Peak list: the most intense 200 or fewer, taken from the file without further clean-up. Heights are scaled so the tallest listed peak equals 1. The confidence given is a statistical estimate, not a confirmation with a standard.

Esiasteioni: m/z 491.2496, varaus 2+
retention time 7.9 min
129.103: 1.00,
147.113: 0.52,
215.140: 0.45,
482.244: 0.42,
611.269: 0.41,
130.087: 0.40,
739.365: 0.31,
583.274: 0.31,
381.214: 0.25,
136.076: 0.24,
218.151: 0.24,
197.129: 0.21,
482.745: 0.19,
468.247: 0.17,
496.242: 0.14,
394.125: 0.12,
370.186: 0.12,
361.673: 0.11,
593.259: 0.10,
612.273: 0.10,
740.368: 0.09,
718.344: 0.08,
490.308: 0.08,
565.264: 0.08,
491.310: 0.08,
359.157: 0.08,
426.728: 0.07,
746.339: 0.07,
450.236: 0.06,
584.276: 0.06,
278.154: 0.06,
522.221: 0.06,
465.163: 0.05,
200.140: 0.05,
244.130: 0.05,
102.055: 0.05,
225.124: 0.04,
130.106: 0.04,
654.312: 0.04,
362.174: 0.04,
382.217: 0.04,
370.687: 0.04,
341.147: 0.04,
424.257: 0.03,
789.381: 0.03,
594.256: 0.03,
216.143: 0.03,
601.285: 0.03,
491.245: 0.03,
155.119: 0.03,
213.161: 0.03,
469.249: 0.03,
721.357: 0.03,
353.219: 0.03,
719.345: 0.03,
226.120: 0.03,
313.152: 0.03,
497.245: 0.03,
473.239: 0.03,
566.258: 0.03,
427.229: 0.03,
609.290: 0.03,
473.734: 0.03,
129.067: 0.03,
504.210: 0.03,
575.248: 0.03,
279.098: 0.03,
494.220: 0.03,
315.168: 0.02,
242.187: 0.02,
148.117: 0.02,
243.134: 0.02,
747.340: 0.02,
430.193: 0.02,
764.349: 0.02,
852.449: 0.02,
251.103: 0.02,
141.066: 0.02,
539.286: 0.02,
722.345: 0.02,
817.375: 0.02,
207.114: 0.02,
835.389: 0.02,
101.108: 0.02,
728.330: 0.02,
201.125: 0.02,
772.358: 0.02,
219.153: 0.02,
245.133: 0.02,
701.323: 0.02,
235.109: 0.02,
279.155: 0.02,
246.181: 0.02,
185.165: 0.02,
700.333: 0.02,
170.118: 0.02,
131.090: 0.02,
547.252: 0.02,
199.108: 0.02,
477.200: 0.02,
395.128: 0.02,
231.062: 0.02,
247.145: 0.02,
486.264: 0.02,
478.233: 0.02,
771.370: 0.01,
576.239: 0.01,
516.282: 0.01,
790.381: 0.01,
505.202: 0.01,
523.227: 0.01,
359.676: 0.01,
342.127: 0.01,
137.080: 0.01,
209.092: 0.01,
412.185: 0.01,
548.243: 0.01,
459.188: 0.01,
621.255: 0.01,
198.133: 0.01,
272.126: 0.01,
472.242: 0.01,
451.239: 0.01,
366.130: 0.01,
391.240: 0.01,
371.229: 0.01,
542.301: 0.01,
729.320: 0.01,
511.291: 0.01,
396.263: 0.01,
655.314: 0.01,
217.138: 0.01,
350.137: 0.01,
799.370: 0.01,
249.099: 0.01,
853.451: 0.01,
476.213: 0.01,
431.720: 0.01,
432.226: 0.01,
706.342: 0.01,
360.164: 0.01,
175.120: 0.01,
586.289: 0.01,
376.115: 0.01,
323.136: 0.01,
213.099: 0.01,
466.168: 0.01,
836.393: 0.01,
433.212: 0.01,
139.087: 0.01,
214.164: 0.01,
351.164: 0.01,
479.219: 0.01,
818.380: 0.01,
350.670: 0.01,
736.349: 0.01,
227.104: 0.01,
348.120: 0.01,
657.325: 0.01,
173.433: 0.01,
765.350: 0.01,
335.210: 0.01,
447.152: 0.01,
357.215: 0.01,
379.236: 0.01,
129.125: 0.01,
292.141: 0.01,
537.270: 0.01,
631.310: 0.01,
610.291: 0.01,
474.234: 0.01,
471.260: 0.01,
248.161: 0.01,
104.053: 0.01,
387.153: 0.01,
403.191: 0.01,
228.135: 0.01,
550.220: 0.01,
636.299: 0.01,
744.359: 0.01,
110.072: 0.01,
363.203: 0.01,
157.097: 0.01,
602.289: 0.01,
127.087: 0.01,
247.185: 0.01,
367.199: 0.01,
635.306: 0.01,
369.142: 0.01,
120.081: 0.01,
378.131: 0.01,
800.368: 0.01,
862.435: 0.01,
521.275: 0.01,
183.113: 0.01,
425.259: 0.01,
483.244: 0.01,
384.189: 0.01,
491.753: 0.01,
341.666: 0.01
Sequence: ELKDDYAK
Assignment confidence: 99%
Chemical formula: C43H68N10O16
Bond coverage: 7 of 7
Precursor neutral mass: 980.485 Da
Stretches of unproven order: none
Fragment matches: 147.113 y1, 218.151 y2, 381.214 y3, 496.242 y4, 611.269 y5, 739.365 y6, 370.186 y6²⁺, 852.449 y7, 426.728 y7²⁺, 243.134 b2, 371.229 b3, 601.285 b5, 764.349 b6, 835.389 b7, 129.103 y1-H2O, 130.087 y1-NH3, 200.140 y2-H2O, 201.125 y2-NH3, 363.203 y3-H2O, 478.233 y4-H2O, 479.219 y4-NH3, 593.259 y5-H2O, 721.357 y6-H2O, 361.673 y6-NH3²⁺, 225.124 b2-H2O, 353.219 b3-H2O, 468.247 b4-H2O, 583.274 b5-H2O, 292.141 b5-H2O²⁺, 746.339 b6-H2O, 817.375 b7-H2O, 102.055 a1, 215.140 a2, 736.349 a6, 482.244 precursor-H2O²⁺, 207.114 internal-YA-CO, 231.062 internal-DD, 235.109 internal-YA, 242.187 internal-LK, 244.130 internal-KD, 251.103 internal-DY-CO, 279.098 internal-DY, 350.137 internal-DYA, 357.215 internal-LKD, 359.157 internal-KDD, 394.125 internal-DDY, 465.163 internal-DDYA, 472.242 internal-LKDD, 522.221 internal-KDDY, 101.108 imm(K), 136.076 imm(Y), 130.106 y1-H2O+i, 131.090 y1-NH3+i, 137.080 imm(Y)+i, 148.117 y1+i, 216.143 a2+i, 219.153 y2+i, 245.133 internal-KD+i, 360.164 internal-KDD+i, 362.174 y6-NH3²⁺+i, 370.687 y6²⁺+i, 382.217 y3+i, 395.128 internal-DDY+i, 427.229 y7²⁺+i, 466.168 internal-DDYA+i, 469.249 b4-H2O+i, 482.745 precursor-H2O²⁺+i, 483.244 precursor-H2O²⁺+2i, 497.245 y4+i, 523.227 internal-KDDY+i, 584.276 b5-H2O+i, 602.289 b5+i, 612.273 y5+i, 740.368 y6+i, 747.340 b6-H2O+i, 765.350 b6+i, 818.380 b7-H2O+i, 836.393 b7+i, 853.451 y7+i

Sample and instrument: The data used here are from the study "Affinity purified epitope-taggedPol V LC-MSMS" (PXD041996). Source species: Arabidopsis thaliana. The sample: strain: T87 cell line; material: cultured cells; genotype: stably expressing 3xFLAG-10xHis-NRPE1 and GFP; extract: anti-FLAG affinity purified Pol V complex; medium: JPL3 medium. The enzyme used for digestion was trypsin. Spectra from Q Exactive, fragmentation method HCD.